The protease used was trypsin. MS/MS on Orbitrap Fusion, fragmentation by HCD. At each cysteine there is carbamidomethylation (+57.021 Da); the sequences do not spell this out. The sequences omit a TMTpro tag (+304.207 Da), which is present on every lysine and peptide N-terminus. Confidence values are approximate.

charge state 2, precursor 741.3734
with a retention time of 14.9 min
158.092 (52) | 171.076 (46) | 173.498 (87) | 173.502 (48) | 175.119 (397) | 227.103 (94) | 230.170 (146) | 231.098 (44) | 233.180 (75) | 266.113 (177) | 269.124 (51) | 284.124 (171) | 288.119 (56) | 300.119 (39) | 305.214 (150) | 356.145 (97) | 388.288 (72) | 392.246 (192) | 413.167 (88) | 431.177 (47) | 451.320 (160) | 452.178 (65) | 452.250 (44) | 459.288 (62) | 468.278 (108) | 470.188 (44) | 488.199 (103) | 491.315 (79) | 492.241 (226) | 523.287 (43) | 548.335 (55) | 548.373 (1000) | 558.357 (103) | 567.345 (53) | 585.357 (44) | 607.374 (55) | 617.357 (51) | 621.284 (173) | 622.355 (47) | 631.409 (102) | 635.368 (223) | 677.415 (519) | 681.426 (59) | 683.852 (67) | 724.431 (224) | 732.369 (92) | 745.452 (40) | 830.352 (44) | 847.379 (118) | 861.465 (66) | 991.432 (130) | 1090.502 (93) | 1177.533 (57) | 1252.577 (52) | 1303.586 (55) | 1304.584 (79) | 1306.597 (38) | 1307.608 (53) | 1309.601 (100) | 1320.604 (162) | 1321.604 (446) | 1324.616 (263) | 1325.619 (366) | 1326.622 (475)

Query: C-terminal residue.
Arginine [R].

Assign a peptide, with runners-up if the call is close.
SVGSPEESTER
Match probability: 99%
Not ruled out: none

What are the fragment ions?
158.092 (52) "y1-NH3" | 171.076 (46) "unassigned" | 173.498 (87) "unassigned" | 173.502 (48) "unassigned" | 175.119 (397) "y1" | 227.103 (94) "unassigned" | 230.170 (146) "unassigned" | 231.098 (44) "unassigned" | 233.180 (75) "unassigned" | 266.113 (177) "unassigned" | 269.124 (51) "unassigned" | 284.124 (171) "unassigned" | 288.119 (56) "unassigned" | 300.119 (39) "unassigned" | 305.214 (150) "tag ion" | 356.145 (97) "PEE internal" | 388.288 (72) "unassigned" | 392.246 (192) "b1" | 413.167 (88) "unassigned" | 431.177 (47) "unassigned" | 451.320 (160) "unassigned" | 452.178 (65) "unassigned" | 452.250 (44) "unassigned" | 459.288 (62) "unassigned" | 468.278 (108) "unassigned" | 470.188 (44) "unassigned" | 488.199 (103) "unassigned" | 491.315 (79) "b2" | 492.241 (226) "y4" | 523.287 (43) "unassigned" | 548.335 (55) "b3" | 548.373 (1000) "unassigned" | 558.357 (103) "unassigned" | 567.345 (53) "unassigned" | 585.357 (44) "unassigned" | 607.374 (55) "a4" | 617.357 (51) "b4-H2O" | 621.284 (173) "y5" | 622.355 (47) "unassigned" | 631.409 (102) "unassigned" | 635.368 (223) "b4" | 677.415 (519) "unassigned" | 681.426 (59) "unassigned" | 683.852 (67) "unassigned" | 724.431 (224) "unassigned" | 732.369 (92) "parent-H2O 2+" | 745.452 (40) "unassigned" | 830.352 (44) "y7-NH3" | 847.379 (118) "y7" | 861.465 (66) "b6" | 991.432 (130) "y9" | 1090.502 (93) "y10" | 1177.533 (57) "unassigned" | 1252.577 (52) "unassigned" | 1303.586 (55) "unassigned" | 1304.584 (79) "unassigned" | 1306.597 (38) "unassigned" | 1307.608 (53) "unassigned" | 1309.601 (100) "unassigned" | 1320.604 (162) "unassigned" | 1321.604 (446) "unassigned" | 1324.616 (263) "unassigned" | 1325.619 (366) "unassigned" | 1326.622 (475) "unassigned"